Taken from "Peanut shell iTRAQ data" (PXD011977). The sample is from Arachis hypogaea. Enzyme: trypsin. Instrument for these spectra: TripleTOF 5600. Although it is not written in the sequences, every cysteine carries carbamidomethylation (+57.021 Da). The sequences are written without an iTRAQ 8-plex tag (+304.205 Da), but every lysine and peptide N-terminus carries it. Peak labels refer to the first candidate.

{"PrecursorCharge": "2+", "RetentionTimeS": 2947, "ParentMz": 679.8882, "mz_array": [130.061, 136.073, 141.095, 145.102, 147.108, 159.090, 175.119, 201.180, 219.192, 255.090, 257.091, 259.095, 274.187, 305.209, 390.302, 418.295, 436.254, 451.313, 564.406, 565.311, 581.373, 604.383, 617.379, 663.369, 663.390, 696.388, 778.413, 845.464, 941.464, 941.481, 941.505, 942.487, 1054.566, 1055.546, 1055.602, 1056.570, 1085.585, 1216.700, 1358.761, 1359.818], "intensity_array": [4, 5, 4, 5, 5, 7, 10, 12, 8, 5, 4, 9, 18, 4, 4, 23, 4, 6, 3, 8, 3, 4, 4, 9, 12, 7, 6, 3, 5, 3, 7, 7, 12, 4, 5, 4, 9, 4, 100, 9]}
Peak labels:
175.119	y1
274.187	y2
663.390	y5
778.413	y6
941.481	y7
418.295	b1
696.388	b3
1085.585	b6
390.302	a1
1358.761	precursor
Top candidate: LYDFLEVR (0.99)
Elemental formula: C57[13C]7H99N14[15N]O17
Calculated mass: 1357.7549 Da
Precursor mass error: +5.1 ppm
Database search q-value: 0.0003
Observed mass: 1357.762 Da
Order taken from the database: F4-E6